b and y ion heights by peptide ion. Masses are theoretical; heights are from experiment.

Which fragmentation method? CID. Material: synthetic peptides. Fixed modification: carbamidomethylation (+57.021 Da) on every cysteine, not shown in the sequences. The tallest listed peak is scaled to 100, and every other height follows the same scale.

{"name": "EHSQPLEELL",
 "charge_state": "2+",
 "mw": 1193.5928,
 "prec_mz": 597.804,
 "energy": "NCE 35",
 "peak_list": {"245.186": [5, "y2"],"267.109": [1, "b2"],"290.130": [1, "b5²⁺"],"346.672": [1, "b6²⁺"],"354.141": [1, "b3"],"374.229": [5, "y3"],"411.193": [2, "b7²⁺"],"475.714": [20, "b8²⁺"],"482.199": [11, "b4"],"503.271": [4, "y4"],"532.256": [100, "b9²⁺"],"579.252": [3, "b5"],"616.355": [1, "y5"],"692.336": [8, "b6"],"713.408": [13, "y6"],"821.379": [14, "b7"],"841.467": [1, "y7"],"928.499": [1, "y8"],"950.421": [23, "b8"],"1063.505": [7, "b9"],"1065.557": [1, "y9"]}}

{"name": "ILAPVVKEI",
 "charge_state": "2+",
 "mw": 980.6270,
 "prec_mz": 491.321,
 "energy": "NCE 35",
 "peak_list": {"227.175": [58, "b2"],"261.145": [5, "y2"],"294.192": [1, "y5²⁺"],"298.213": [48, "b3"],"342.718": [18, "y6²⁺"],"361.252": [1, "b7²⁺"],"378.237": [42, "y7²⁺"],"389.239": [6, "y3"],"395.265": [3, "b4"],"425.773": [6, "b8²⁺"],"434.779": [6, "y8²⁺"],"587.376": [2, "y5"],"593.402": [6, "b6"],"684.429": [100, "y6"],"721.497": [4, "b7"],"755.466": [75, "y7"],"850.540": [7, "b8"],"868.550": [3, "y8"]}}

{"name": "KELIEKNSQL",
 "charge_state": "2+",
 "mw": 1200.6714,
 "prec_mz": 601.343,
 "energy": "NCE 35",
 "peak_list": {"258.145": [38, "b2"],"260.160": [7, "y2"],"295.169": [2, "y5²⁺"],"307.181": [1, "b5²⁺"],"347.193": [6, "y3"],"371.229": [45, "b3"],"416.232": [1, "y7²⁺"],"428.250": [2, "b7²⁺"],"461.235": [11, "y4"],"471.766": [16, "b8²⁺"],"472.774": [2, "y8²⁺"],"484.313": [83, "b4"],"535.796": [66, "b9²⁺"],"537.295": [4, "y9²⁺"],"589.330": [56, "y5"],"613.356": [52, "b5"],"718.373": [100, "y6"],"741.451": [32, "b6"],"831.457": [68, "y7"],"855.493": [12, "b7"],"942.525": [25, "b8"],"944.541": [94, "y8"],"1070.584": [2, "b9"],"1073.584": [81, "y9"]}}

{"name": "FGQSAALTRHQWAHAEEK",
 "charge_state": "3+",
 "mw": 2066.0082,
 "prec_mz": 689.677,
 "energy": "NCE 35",
 "peak_list": {"203.103": [1, "y3²⁺"],"205.097": [2, "b2"],"276.155": [8, "y2"],"307.151": [1, "y5²⁺"],"333.156": [6, "b3"],"405.198": [2, "y3"],"420.188": [3, "b4"],"435.709": [1, "y7²⁺"],"466.751": [2, "b9²⁺"],"476.235": [4, "y4"],"491.225": [9, "b5"],"499.738": [4, "y8²⁺"],"535.281": [6, "b10²⁺"],"562.262": [3, "b6"],"568.268": [5, "y9²⁺"],"599.310": [20, "b11²⁺"],"613.294": [5, "y5"],"646.318": [12, "y10²⁺"],"675.346": [4, "b7"],"684.331": [1, "y6"],"692.349": [1, "b12²⁺"],"696.842": [4, "y11²⁺"],"727.868": [5, "b13²⁺"],"753.384": [30, "y12²⁺"],"776.394": [1, "b8"],"788.903": [74, "y13²⁺"],"796.397": [4, "b14²⁺"],"824.421": [51, "y14²⁺"],"831.916": [7, "b15²⁺"],"867.937": [100, "y15²⁺"],"870.410": [13, "y7"],"896.437": [81, "b16²⁺"],"931.966": [18, "y16²⁺"],"932.495": [18, "b9"],"960.477": [41, "y17²⁺"],"960.959": [41, "b17²⁺"],"998.469": [3, "y8"],"1069.554": [6, "b10"],"1135.528": [3, "y9"],"1197.612": [1, "b11"],"1291.629": [1, "y10"],"1383.692": [1, "b12"],"1392.677": [1, "y11"],"1454.729": [1, "b13"],"1505.761": [1, "y12"],"1576.798": [1, "y13"]}}

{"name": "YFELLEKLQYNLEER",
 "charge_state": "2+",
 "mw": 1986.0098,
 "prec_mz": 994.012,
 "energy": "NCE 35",
 "peak_list": {"304.162": [4, "y2"],"311.139": [8, "b2"],"433.204": [7, "y3"],"440.182": [13, "b3"],"462.247": [1, "b7²⁺"],"476.230": [1, "y7²⁺"],"546.288": [7, "y4"],"553.266": [15, "b4"],"582.819": [1, "b9²⁺"],"596.820": [4, "y9²⁺"],"660.331": [23, "y5"],"661.341": [11, "y10²⁺"],"664.350": [4, "b10²⁺"],"666.350": [10, "b5"],"717.883": [7, "y11²⁺"],"721.372": [1, "b11²⁺"],"774.425": [24, "y12²⁺"],"795.392": [18, "b6"],"823.394": [53, "y6"],"838.946": [15, "y13²⁺"],"906.956": [2, "b14²⁺"],"912.481": [5, "y14²⁺"],"923.487": [6, "b7"],"951.453": [70, "y7"],"1036.571": [33, "b8"],"1064.537": [100, "y8"],"1164.630": [19, "b9"],"1192.632": [64, "y9"],"1321.675": [59, "y10"],"1327.693": [10, "b10"],"1434.759": [24, "y11"],"1441.736": [2, "b11"],"1547.843": [5, "y12"],"1554.820": [4, "b12"],"1676.885": [2, "y13"],"1683.863": [3, "b13"],"1812.905": [4, "b14"]}}

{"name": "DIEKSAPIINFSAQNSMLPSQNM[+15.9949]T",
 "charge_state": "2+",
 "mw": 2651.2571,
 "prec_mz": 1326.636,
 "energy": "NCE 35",
 "peak_list": {"381.144": [1, "y3"],"486.256": [1, "b4"],"509.202": [1, "y4"],"573.288": [2, "b5"],"596.234": [2, "y5"],"644.325": [10, "b6"],"658.348": [2, "b12²⁺"],"693.287": [100, "y6"],"741.378": [1, "b7"],"806.371": [24, "y7"],"854.462": [8, "b8"],"858.434": [1, "b16²⁺"],"937.412": [3, "y8"],"967.546": [18, "b9"],"980.496": [1, "b18²⁺"],"1024.444": [5, "y9"],"1072.538": [1, "b20²⁺"],"1081.589": [6, "b10"],"1138.487": [8, "y10"],"1148.059": [1, "y21²⁺"],"1193.589": [3, "b22²⁺"],"1212.580": [6, "y22²⁺"],"1228.657": [12, "b11"],"1266.545": [10, "y11"],"1315.689": [2, "b12"],"1337.582": [1, "y12"],"1386.726": [6, "b13"],"1424.615": [10, "y13"],"1514.785": [9, "b14"],"1571.683": [6, "y14"],"1628.828": [7, "b15"],"1685.726": [16, "y15"],"1715.860": [4, "b16"],"1798.810": [7, "y16"],"1846.900": [13, "b17"],"1911.894": [1, "y17"],"1959.984": [59, "b18"]}}

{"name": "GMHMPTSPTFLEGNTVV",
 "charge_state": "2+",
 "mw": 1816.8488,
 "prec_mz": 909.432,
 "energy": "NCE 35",
 "peak_list": {"318.202": [1, "y3"],"326.128": [3, "b3"],"432.245": [1, "y4"],"457.169": [8, "b4"],"489.267": [2, "y5"],"544.239": [1, "b10²⁺"],"554.221": [1, "b5"],"600.781": [1, "b11²⁺"],"618.309": [6, "y6"],"655.269": [7, "b6"],"665.302": [3, "b12²⁺"],"693.813": [1, "b13²⁺"],"731.393": [9, "y7"],"742.301": [16, "b7"],"750.834": [7, "b14²⁺"],"801.358": [40, "b15²⁺"],"815.401": [4, "y15²⁺"],"839.354": [5, "b8"],"850.892": [100, "b16²⁺"],"878.462": [11, "y8"],"880.921": [10, "y16²⁺"],"940.402": [8, "b9"],"979.509": [2, "y9"],"1076.562": [11, "y10"],"1087.470": [14, "b10"],"1163.594": [8, "y11"],"1200.554": [23, "b11"],"1264.642": [1, "y12"],"1329.597": [21, "b12"],"1361.695": [8, "y13"],"1386.618": [3, "b13"],"1492.735": [1, "y14"],"1500.661": [4, "b14"],"1601.709": [1, "b15"]}}

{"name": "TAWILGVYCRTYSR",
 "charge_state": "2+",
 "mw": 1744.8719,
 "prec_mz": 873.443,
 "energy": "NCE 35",
 "peak_list": {"262.151": [6, "y2"],"359.171": [67, "b3"],"425.214": [14, "y3"],"472.255": [31, "b4"],"503.232": [12, "y7²⁺"],"526.262": [37, "y4"],"581.277": [21, "y9²⁺"],"585.340": [15, "b5"],"642.361": [15, "b6"],"661.340": [6, "b11²⁺"],"682.363": [14, "y5"],"694.361": [25, "y11²⁺"],"741.429": [22, "b7"],"786.387": [13, "b13²⁺"],"787.401": [62, "y12²⁺"],"822.919": [36, "y13²⁺"],"842.394": [100, "y6"],"904.493": [9, "b8"],"1005.457": [31, "y7"],"1064.523": [4, "b9"],"1104.526": [11, "y8"],"1161.547": [21, "y9"],"1220.625": [21, "b10"],"1274.631": [18, "y10"],"1321.672": [13, "b11"],"1387.715": [8, "y11"],"1484.735": [14, "b12"],"1571.767": [43, "b13"]}}

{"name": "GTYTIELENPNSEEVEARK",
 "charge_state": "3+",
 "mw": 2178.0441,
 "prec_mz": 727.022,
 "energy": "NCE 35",
 "peak_list": {"303.214": [1, "y2"],"322.140": [1, "b3"],"366.206": [1, "y6²⁺"],"374.251": [1, "y3"],"423.187": [4, "b4"],"430.727": [1, "y7²⁺"],"474.243": [1, "y8²⁺"],"503.294": [1, "y4"],"531.265": [1, "y9²⁺"],"536.271": [8, "b5"],"579.791": [9, "y10²⁺"],"602.362": [1, "y5"],"636.813": [27, "y11²⁺"],"665.314": [4, "b6"],"701.334": [43, "y12²⁺"],"731.405": [1, "y6"],"757.876": [27, "y13²⁺"],"778.398": [5, "b7"],"822.397": [100, "y14²⁺"],"878.939": [28, "y15²⁺"],"907.441": [5, "b8"],"929.463": [20, "y16²⁺"],"947.479": [1, "y8"],"1010.995": [6, "y17²⁺"],"1016.977": [1, "b18²⁺"],"1021.484": [1, "b9"],"1118.536": [1, "b10"],"1158.575": [1, "y10"],"1232.579": [1, "b11"],"1272.618": [1, "y11"],"1401.661": [1, "y12"],"1577.697": [1, "b14"]}}